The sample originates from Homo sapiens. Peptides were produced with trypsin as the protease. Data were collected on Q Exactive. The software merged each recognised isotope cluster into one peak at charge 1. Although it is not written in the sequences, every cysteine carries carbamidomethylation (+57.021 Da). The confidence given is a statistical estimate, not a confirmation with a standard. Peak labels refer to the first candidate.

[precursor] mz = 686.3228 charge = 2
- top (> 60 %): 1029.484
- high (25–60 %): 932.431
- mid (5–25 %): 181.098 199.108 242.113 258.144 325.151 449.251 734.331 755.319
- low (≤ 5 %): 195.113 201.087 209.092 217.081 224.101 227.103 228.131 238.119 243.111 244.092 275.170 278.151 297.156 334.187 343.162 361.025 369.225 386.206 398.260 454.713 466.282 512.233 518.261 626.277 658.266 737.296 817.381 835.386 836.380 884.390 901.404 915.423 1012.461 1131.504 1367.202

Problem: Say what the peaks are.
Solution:
- y(2) +QK, 275.170
- y(4) +NE, 518.261
- y(6) +SE, 734.331
- y(7) +T, 835.386
- y(8) +P, 932.431
- y(9) +P, 1029.484
- b(3) +SGP, 242.113
- b(4) +T, 343.162
- y(2)-NH3, 258.144
- y(3)-H2O, 386.206
- y(7)-H2O, 817.381
- y(9)-NH3, 1012.461
- b(3)-H2O, 224.101
- b(4)-H2O, 325.151
- b(9)-H2O, 836.380
- int(PT-H2O), 181.098
- int(PP), 195.113
- int(PT), 199.108
- int(SE), 217.081
- int(EN), 244.092
- int(PPTSE), 512.233
- int(PPTSEN), 626.277
- int(PTSENE), 658.266

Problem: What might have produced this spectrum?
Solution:
1) SGPTPPTSENEQK	99%

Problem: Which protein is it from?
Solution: FYN-binding protein 1 (FYB1, O15117), residues 155 to 167.

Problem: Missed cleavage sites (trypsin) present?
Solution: Missed sites: 0.

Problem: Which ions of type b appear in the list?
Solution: b3 and b4.